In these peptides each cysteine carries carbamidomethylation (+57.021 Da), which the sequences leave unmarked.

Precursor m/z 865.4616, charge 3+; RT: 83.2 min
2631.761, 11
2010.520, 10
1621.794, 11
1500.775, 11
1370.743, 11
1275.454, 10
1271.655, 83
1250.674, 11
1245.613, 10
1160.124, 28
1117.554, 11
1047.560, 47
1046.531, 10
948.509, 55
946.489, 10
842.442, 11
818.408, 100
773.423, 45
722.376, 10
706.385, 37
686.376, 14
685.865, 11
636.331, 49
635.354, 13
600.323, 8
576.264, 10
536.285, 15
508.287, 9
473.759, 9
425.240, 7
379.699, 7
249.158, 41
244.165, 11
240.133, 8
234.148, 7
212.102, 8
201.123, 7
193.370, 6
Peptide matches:
1. YIPGPNGLVAIEVPVEKPSNANTSK | 90%
Calculated monoisotopic mass: 2593.3752 Da; Bonds covered: 7 of 24; From protein: Eisosome protein SEG1 (SEG1, Q04279); Observed mass: 2593.363 Da
Assignments: 234.148 -> y2, 818.408 -> y8, 946.489 -> y9, 473.759 -> y9(2+), 1271.655 -> y12, 636.331 -> y12(2+), 1370.743 -> y13, 685.865 -> y13(2+), 842.442 -> y16(2+), 948.509 -> y18(2+), 249.158 -> a2, 212.102 -> PN internal, 425.240 -> EVPV internal

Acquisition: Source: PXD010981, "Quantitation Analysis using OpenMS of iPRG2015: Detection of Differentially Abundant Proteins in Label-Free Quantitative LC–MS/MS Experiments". The biological source of the sample is Saccharomyces cerevisiae. Yeast tryptic digest (200 ng) spiked with six protein digests; reduced, iodoacetamide-alkylated, trypsin digested; 110 min C18 nanoLC gradient on Easy-nLC 1000; Q Exactive DDA top-10 HCD, profile mode. Recorded for this sample: strain: S288c (ATCC 204508); material: tryptic digest of whole cells with spiked-in protein digests; spike-in mixture: sample 1. Proteins were cut into peptides with trypsin. Tandem mass spectra were obtained on Q Exactive by means of HCD fragmentation.